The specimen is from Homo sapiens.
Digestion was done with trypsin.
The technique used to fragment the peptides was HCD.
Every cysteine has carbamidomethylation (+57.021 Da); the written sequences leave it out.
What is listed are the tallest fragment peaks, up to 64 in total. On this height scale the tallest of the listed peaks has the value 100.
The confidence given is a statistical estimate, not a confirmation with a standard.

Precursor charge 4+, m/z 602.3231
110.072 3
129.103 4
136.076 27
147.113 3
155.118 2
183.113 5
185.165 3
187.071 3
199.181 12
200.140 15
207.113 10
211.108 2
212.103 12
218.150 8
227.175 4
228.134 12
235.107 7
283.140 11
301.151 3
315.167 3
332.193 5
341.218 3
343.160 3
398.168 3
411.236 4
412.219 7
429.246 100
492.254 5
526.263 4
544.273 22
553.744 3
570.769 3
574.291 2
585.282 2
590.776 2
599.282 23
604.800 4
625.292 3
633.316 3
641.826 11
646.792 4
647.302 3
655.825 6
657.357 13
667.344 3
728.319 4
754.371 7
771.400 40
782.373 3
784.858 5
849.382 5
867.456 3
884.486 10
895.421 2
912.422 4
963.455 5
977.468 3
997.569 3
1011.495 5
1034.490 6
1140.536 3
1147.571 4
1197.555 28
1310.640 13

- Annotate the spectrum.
  147.113 y1 +K; 218.150 y2 +A; 332.193 y3 +N; 429.246 y4 +P; 544.273 y5 +D; 657.357 y6 +I; 771.400 y7 +N; 884.486 y8 +I; 997.569 y9 +L; 235.107 b2 +YA; 912.422 b8; 1011.495 b9 +V; 1140.536 b10 +E; 570.769 b10++; 1197.555 b11 +G; 1310.640 b12 +L; 655.825 b12++; 129.103 y1-H2O; 200.140 y2-H2O; 315.167 y3-NH3; 411.236 y4-H2O; 412.219 y4-NH3; 526.263 y5-H2O; 754.371 y7-NH3; 867.456 y8-NH3; 207.113 a2; 187.071 internal EG; 199.181 internal LI-CO; 212.103 internal PN; 227.175 internal LI; 228.134 internal LN; 283.140 internal PNA; 341.218 internal LIN; 343.160 internal NID; 398.168 internal DPNA; 110.072 immonium H; 136.076 immonium Y

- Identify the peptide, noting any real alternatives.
  YALNHPDTVEGLVLINIDPNAK, very strong, 99%

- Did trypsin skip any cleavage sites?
  There are none.

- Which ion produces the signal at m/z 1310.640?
  It is b12 at m/z 1310.640: the first 12 residues (YALNHPDTVEGL), charge 1+.

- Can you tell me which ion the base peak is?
  m/z 429.246 is y4: the last 4 residues (PNAK), charge 1+.

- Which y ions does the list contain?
  y1, y2, y3, y4, y5, y6, y7, y8 and y9.